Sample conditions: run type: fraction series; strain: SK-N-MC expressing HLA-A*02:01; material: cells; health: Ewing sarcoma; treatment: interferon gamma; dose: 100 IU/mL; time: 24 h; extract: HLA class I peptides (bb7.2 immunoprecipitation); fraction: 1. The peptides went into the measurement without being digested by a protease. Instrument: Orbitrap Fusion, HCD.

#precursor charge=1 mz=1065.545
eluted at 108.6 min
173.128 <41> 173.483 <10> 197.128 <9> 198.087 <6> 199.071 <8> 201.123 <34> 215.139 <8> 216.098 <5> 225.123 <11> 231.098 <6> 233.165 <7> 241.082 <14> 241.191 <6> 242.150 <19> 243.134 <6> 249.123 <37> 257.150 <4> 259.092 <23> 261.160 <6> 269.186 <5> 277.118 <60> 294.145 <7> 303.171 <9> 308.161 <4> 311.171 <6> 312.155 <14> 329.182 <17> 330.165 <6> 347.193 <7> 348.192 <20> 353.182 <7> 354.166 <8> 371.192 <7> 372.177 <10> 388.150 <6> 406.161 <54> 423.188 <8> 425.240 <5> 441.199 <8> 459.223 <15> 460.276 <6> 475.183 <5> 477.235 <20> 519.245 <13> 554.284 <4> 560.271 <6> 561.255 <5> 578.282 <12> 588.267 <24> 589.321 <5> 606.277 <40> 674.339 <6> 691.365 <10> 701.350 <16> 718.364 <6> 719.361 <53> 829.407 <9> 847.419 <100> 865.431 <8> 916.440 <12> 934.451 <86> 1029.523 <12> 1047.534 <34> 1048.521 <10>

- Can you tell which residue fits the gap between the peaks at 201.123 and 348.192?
  It works out to 147.069, which fits phenylalanine (F) (residue mass 147.068).

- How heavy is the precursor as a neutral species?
  (m/z − 1.00728) × 1 = 1064.538 Da.

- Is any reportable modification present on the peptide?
  No, none.

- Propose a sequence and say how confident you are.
  SLFEELQSL [confident]

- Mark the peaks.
  y3 (347.193), y4 (460.276), y5 (589.321), y6 (718.364), y7 (865.431), b2 (201.123), b3 (348.192), b4 (477.235), b5 (606.277), b6 (719.361), b7 (847.419), b8 (934.451), y3-H2O (329.182), b4-H2O (459.223), b5-H2O (588.267), b6-H2O (701.350), b7-H2O (829.407), b8-H2O (916.440), a2 (173.128), a5 (578.282), a6 (691.365), precursor-H2O (1047.534), precursor-NH3 (1048.521), int QS-H2O (198.087), int EL-CO (215.139), int QS (216.098), int EL-H2O (225.123), int EE-CO (231.098), int LF-CO (233.165), int EE-H2O (241.082), int LQ (242.150), int EL (243.134), int FE-CO (249.123), int EE (259.092), int LF (261.160), int FE (277.118), int ELQ-H2O (353.182), int EEL-H2O (354.166), int ELQ (371.192), int EEL (372.177), int FEE-H2O (388.150), int FEE (406.161), int LFEE (519.245)

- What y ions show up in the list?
  y3, y4, y5, y6 and y7.

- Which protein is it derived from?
  Cytosolic purine 5'-nucleotidase (NT5C2, P49902), residues 387 to 395.